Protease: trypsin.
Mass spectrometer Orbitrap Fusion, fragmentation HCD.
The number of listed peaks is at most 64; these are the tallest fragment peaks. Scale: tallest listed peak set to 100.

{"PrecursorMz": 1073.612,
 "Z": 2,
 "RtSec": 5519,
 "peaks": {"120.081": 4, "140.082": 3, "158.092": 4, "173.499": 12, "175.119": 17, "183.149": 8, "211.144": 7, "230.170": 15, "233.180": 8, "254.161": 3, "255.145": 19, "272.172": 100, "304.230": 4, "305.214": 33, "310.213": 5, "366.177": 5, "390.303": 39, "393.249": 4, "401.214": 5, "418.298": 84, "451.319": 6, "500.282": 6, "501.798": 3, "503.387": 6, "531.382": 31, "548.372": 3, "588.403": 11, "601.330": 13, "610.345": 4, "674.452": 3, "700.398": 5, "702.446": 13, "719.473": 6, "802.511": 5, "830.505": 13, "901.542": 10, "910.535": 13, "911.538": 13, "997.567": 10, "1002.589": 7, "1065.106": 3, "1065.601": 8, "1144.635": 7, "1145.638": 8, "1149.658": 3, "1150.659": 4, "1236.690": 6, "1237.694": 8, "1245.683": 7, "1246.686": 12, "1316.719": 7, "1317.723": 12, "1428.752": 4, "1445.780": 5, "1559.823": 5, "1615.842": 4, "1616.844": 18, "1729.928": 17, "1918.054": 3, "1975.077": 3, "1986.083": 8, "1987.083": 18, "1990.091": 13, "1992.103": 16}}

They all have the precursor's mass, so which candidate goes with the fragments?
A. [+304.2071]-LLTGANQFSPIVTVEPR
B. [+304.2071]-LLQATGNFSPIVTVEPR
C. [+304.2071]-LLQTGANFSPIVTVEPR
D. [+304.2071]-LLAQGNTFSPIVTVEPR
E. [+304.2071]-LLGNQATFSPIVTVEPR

Option: E; peptide: [+304.2071]-LLGNQATFSPIVTVEPR. b and y ions matched to peaks: 15 for A, 15 for B, 15 for C, 17 for D and 21 for E.

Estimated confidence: 0.99
Peak assignments: 120.081 = Imm-F, 158.092 = y1-17, 175.119 = y1, 183.149 = PI-28 internal, 211.144 = PI internal, 254.161 = y2-18, 255.145 = y2-17, 272.172 = y2, 305.214 = cleaved tag, 310.213 = PIV internal, 390.303 = a1, 401.214 = y3, 418.298 = b1, 500.282 = y4, 503.387 = a2, 531.382 = b2, 588.403 = b3, 601.330 = y5, 674.452 = a4, 700.398 = y6, 702.446 = b4, 802.511 = a5, 830.505 = b5, 901.542 = b6, 910.535 = y8, 911.538 = y8 M+1, 997.567 = y9, 1002.589 = b7, 1065.106 = parent-17^2, 1065.601 = parent-17^2 M+1, 1144.635 = y10, 1145.638 = y10 M+1, 1149.658 = b8, 1150.659 = b8 M+1, 1236.690 = b9, 1237.694 = b9 M+1, 1245.683 = y11, 1316.719 = y12, 1317.723 = y12 M+1, 1615.842 = y15